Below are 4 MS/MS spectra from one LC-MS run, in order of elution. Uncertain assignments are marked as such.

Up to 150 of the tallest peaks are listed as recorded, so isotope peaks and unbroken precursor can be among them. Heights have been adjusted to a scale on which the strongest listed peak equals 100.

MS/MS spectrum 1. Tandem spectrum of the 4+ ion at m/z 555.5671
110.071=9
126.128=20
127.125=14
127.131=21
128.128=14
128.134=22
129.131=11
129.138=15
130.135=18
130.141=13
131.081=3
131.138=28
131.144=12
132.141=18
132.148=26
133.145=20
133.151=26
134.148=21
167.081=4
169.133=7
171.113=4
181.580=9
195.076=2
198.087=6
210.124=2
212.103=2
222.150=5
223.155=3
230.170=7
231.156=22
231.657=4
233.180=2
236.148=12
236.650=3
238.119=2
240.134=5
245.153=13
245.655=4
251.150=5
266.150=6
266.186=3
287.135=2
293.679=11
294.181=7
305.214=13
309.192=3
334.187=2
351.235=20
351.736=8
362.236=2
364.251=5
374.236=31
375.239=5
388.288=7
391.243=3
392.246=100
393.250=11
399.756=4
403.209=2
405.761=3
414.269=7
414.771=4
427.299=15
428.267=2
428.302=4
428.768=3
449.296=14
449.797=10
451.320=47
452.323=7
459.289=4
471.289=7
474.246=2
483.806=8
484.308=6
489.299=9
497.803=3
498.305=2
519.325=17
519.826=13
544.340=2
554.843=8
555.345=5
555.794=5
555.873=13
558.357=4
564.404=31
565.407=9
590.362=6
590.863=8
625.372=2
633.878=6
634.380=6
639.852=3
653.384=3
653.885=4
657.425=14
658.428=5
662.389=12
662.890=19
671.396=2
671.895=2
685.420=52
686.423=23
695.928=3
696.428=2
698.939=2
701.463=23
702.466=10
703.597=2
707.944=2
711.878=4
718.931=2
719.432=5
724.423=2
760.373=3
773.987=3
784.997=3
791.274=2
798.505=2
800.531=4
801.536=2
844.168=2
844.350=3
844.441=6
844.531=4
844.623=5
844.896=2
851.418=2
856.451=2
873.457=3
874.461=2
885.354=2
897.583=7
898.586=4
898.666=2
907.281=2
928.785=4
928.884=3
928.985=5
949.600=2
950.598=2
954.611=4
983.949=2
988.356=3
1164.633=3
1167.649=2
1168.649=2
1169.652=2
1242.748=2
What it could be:
* [TMTpro]-SPPVLGSAAAS[Phospho]PVHLK[TMTpro]: secure, 99%
Precursor mass error: +0.9 ppm
Explained peaks: 451.320 [y1] | 564.404 [y2] | 701.463 [y3] | 351.235 [y3++] | 800.531 [y4] | 897.583 [y5] | 449.296 [y5++] | 392.246 [b1] | 489.299 [b2] | 685.420 [b4] | 798.505 [b5] | 483.806 [y6-H3PO4++] | 519.325 [y7-H3PO4++] | 590.362 [y9-H3PO4++] | 633.878 [y10-H3PO4++] | 662.389 [y11-H3PO4++] | 718.931 [y12-H3PO4++] | 471.289 [b2-H2O] | 364.251 [a1] | 558.357 [a3] | 657.425 [a4] | 171.113 [int(LG)] | 223.155 [int(HL-CO)] | 251.150 [int(HL)] | 287.135 [int(GSAA)] | 294.181 [int(PPV)] | 334.187 [int(PVH)] | 110.071 [imm H] | 305.214 [whole tag] | 126.128 [tag reporter] | 127.125 [tag reporter] | 127.131 [tag reporter] | 128.128 [tag reporter] | 128.134 [tag reporter] | 129.131 [tag reporter] | 129.138 [tag reporter] | 130.135 [tag reporter] | 130.141 [tag reporter] | 131.138 [tag reporter] | 131.144 [tag reporter] | 132.141 [tag reporter] | 132.148 [tag reporter] | 133.145 [tag reporter] | 133.151 [tag reporter] | 134.148 [tag reporter] | 351.736 [y3++ isotope] | 393.250 [b1 isotope] | 449.797 [y5++ isotope] | 452.323 [y1 isotope] | 484.308 [y6-H3PO4++ isotope] | 519.826 [y7-H3PO4++ isotope] | 565.407 [y2 isotope] | 590.863 [y9-H3PO4++ isotope] | 634.380 [y10-H3PO4++ isotope] | 658.428 [a4 isotope] | 686.423 [b4 isotope] | 702.466 [y3 isotope] | 801.536 [y4 isotope] | 898.586 [y5 isotope]

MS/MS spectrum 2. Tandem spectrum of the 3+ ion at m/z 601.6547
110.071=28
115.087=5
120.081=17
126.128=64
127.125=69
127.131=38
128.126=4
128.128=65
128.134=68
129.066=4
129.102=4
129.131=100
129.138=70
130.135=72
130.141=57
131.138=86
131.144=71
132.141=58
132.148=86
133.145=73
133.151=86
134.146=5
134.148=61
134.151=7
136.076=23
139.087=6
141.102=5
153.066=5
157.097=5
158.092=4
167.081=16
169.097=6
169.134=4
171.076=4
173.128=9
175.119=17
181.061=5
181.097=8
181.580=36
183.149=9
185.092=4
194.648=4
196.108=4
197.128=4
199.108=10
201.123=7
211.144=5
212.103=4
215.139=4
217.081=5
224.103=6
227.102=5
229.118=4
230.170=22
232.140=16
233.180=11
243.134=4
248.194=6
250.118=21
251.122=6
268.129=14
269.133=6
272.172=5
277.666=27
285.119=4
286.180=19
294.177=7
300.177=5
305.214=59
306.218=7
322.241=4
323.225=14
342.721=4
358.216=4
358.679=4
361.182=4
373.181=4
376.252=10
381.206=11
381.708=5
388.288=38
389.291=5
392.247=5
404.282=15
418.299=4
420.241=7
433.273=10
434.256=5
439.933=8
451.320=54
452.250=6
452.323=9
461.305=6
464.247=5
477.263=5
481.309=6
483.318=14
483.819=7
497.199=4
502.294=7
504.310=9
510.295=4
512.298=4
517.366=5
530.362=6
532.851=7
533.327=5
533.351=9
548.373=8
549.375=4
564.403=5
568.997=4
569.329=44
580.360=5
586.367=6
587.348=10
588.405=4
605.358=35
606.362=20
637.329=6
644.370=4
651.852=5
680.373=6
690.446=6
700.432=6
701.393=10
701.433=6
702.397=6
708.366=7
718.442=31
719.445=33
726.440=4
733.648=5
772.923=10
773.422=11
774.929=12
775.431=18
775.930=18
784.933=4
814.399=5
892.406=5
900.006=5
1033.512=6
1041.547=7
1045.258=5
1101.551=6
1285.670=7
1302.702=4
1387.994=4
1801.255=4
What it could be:
* [TMTpro]-VLASSLS[Phospho]PFREGR: outside chance, 35%
* [TMTpro]-VLAS[Phospho]SLSPFREGR: outside chance, 35%
* [TMTpro]-VLASS[Phospho]LSPFREGR: outside chance, 20%
The fragments leave the site open.
Explained peaks (top candidate): 175.119 [y1] | 232.140 [y2] | 361.182 [y3] | 181.097 [y3++] | 381.206 [y6++] | 404.282 [b1] | 517.366 [b2] | 588.405 [b3] | 158.092 [y1-NH3] | 568.997 [parent-H3PO4+++] | 120.081 [imm F] | 305.214 [whole tag] | 126.128 [tag reporter] | 127.125 [tag reporter] | 127.131 [tag reporter] | 128.126 [tag reporter] | 128.128 [tag reporter] | 128.134 [tag reporter] | 129.131 [tag reporter] | 129.138 [tag reporter] | 130.135 [tag reporter] | 130.141 [tag reporter] | 131.138 [tag reporter] | 131.144 [tag reporter] | 132.141 [tag reporter] | 132.148 [tag reporter] | 133.145 [tag reporter] | 133.151 [tag reporter] | 134.146 [tag reporter] | 134.148 [tag reporter] | 134.151 [tag reporter] | 306.218 [whole tag isotope] | 381.708 [y6++ isotope]

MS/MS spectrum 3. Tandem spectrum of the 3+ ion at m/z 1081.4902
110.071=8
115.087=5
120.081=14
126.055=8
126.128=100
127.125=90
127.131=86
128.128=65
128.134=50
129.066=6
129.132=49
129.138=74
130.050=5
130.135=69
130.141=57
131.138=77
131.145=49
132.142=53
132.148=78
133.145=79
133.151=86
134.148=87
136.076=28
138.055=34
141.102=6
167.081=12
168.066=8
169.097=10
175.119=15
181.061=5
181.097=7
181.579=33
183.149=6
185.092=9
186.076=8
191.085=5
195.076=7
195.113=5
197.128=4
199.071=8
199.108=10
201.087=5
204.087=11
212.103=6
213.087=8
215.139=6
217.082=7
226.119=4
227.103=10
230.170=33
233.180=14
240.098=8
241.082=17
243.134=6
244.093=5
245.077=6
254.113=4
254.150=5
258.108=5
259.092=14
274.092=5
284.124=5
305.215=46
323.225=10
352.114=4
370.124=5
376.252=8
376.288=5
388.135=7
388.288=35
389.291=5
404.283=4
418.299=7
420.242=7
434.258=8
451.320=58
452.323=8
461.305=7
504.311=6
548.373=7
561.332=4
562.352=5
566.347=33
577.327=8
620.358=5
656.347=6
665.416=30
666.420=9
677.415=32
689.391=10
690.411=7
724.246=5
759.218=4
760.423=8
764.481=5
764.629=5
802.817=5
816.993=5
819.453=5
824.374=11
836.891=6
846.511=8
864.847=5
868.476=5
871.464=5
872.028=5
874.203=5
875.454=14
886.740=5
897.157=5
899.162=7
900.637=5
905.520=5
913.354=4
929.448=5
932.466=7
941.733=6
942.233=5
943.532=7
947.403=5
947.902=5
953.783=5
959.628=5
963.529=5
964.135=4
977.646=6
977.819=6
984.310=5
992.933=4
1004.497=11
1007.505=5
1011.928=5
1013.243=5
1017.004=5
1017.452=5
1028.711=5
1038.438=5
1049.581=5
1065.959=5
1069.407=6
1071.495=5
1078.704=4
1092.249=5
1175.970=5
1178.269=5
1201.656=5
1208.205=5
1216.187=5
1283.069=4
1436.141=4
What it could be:
* [TMTpro]-AQGQADES[Phospho]S[Phospho]ENEEEEIELIPEK[TMTpro]: probable, 90%
Precursor mass error: +1.2 ppm
Explained peaks: 451.320 [y1] | 677.415 [y3] | 376.252 [b1] | 504.311 [b2] | 561.332 [b3] | 689.391 [b4] | 760.423 [b5] | 875.454 [b6] | 1004.497 [b7] | 562.352 [y2-H2O] | 305.215 [whole tag] | 126.128 [tag reporter] | 127.125 [tag reporter] | 127.131 [tag reporter] | 128.128 [tag reporter] | 128.134 [tag reporter] | 129.132 [tag reporter] | 129.138 [tag reporter] | 130.135 [tag reporter] | 130.141 [tag reporter] | 131.138 [tag reporter] | 131.145 [tag reporter] | 132.142 [tag reporter] | 132.148 [tag reporter] | 133.145 [tag reporter] | 133.151 [tag reporter] | 134.148 [tag reporter] | 452.323 [y1 isotope]

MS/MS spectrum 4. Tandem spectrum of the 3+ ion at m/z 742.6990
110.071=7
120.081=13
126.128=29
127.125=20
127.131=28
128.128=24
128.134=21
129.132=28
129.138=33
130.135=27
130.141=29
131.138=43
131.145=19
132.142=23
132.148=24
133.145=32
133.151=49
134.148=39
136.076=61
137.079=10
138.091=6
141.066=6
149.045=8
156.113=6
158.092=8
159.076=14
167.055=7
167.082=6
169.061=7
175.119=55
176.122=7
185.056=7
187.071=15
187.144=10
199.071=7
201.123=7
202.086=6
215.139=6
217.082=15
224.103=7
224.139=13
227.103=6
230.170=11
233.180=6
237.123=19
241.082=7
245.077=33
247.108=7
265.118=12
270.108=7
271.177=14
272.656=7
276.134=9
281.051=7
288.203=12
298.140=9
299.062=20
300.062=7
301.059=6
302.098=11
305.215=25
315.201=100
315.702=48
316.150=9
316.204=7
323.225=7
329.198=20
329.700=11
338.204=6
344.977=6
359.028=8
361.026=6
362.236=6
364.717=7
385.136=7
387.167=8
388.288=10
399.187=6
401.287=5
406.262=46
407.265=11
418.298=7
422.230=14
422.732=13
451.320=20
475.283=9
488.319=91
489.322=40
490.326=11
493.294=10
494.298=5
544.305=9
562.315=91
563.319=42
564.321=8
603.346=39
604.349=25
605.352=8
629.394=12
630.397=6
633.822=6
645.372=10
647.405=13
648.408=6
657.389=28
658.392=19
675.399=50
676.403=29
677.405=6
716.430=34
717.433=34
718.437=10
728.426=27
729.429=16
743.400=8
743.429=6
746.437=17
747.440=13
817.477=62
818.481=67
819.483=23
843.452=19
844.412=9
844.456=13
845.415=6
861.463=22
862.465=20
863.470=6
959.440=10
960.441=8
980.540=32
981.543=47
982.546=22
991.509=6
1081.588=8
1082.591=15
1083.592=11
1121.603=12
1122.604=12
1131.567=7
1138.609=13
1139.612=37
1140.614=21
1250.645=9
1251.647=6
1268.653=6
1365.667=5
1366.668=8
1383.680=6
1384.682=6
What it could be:
* [TMTpro]-TSS[Phospho]IADEGTYTLDSILR: probable, 95%
Precursor mass error: -1.7 ppm
Explained peaks: 175.119 [y1] | 288.203 [y2] | 401.287 [y3] | 488.319 [y4] | 603.346 [y5] | 716.430 [y6] | 817.477 [y7] | 980.540 [y8] | 1081.588 [y9] | 1138.609 [y10] | 406.262 [b1] | 493.294 [b2] | 844.412 [b5] | 959.440 [b6] | 158.092 [y1-NH3] | 271.177 [y2-NH3] | 475.283 [b2-H2O] | 562.315 [b3-H3PO4] | 675.399 [b4-H3PO4] | 746.437 [b5-H3PO4] | 861.463 [b6-H3PO4] | 141.066 [int(GT-H2O)] | 159.076 [int(GT)] | 187.071 [int(AD)] | 187.144 [int(TL-CO)] | 201.123 [int(SI)] | 215.139 [int(TL)] | 217.082 [int(DE-CO)] | 237.123 [int(TY-CO)] | 245.077 [int(DE)] | 247.108 [int(TY-H2O)] | 265.118 [int(TY)] | 298.140 [int(LDS-H2O)] | 302.098 [int(DEG)] | 316.150 [int(LDS)] | 136.076 [imm Y] | 305.215 [whole tag] | 126.128 [tag reporter] | 127.125 [tag reporter] | 127.131 [tag reporter] | 128.128 [tag reporter] | 128.134 [tag reporter] | 129.132 [tag reporter] | 129.138 [tag reporter] | 130.135 [tag reporter] | 130.141 [tag reporter] | 131.138 [tag reporter] | 131.145 [tag reporter] | 132.142 [tag reporter] | 132.148 [tag reporter] | 133.145 [tag reporter] | 133.151 [tag reporter] | 134.148 [tag reporter] | 137.079 [imm Y isotope] | 176.122 [y1 isotope] | 407.265 [b1 isotope] | 489.322 [y4 isotope] | 490.326 [y4 2nd isotope] | 494.298 [b2 isotope] | 563.319 [b3-H3PO4 isotope] | 564.321 [b3-H3PO4 2nd isotope] | 604.349 [y5 isotope] | 605.352 [y5 2nd isotope] | 676.403 [b4-H3PO4 isotope] | 677.405 [b4-H3PO4 2nd isotope] | 747.440 [b5-H3PO4 isotope] | 845.415 [b5 isotope] | 862.465 [b6-H3PO4 isotope] | 863.470 [b6-H3PO4 2nd isotope] | 960.441 [b6 isotope]

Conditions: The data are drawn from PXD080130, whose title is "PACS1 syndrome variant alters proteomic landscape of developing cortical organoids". The biological material was derived from Homo sapiens. Experimental condition: material: cortical organoids. Cleavage enzyme: trypsin. Run on Orbitrap Fusion Lumos, fragmented with HCD.